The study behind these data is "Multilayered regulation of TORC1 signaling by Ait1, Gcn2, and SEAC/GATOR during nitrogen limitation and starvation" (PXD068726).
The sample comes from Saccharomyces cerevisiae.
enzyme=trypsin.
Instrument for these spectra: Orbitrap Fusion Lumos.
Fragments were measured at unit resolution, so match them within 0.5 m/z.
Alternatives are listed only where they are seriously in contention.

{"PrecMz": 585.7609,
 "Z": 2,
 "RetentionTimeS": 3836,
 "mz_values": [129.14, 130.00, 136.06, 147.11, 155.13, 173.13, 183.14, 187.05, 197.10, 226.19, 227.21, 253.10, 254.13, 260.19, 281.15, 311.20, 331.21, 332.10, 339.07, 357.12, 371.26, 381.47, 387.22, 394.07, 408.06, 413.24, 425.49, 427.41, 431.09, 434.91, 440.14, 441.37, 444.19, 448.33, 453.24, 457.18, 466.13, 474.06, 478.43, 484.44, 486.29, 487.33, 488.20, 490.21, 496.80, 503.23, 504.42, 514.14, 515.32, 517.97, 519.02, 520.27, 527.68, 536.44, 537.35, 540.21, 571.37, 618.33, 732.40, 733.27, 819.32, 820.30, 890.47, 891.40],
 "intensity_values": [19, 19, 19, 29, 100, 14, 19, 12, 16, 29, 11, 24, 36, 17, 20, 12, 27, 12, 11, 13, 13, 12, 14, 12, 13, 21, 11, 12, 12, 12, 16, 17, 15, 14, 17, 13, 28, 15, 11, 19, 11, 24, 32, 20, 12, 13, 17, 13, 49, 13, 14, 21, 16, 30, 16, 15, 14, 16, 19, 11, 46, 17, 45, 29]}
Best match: S[Phospho]IASNDNEIK
Estimated confidence: 0.99
Lower-ranked matches: none
Modified residues: phosphorylation on S1
Calculated monoisotopic mass: 1169.4965 Da
Mass error: +9.1 ppm
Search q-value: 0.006
From protein: Serine/threonine-protein kinase KIC1 (KIC1, P38692)
Taxon: Saccharomyces cerevisiae
Fragment annotation:
819.32  y7
890.47  y8
254.13  b3-H3PO4
536.44  prec-H3PO4^2
891.40  y8 M+1
147.11  y1
253.10  a2
281.15  b2
183.14  b2-H3PO4
732.40  y6
129.14  y1-H2O
260.19  y2
820.30  y7 M+1
618.33  y5
371.26  y3-H2O
503.23  y4
486.29  y4-NH3
733.27  y6 M+1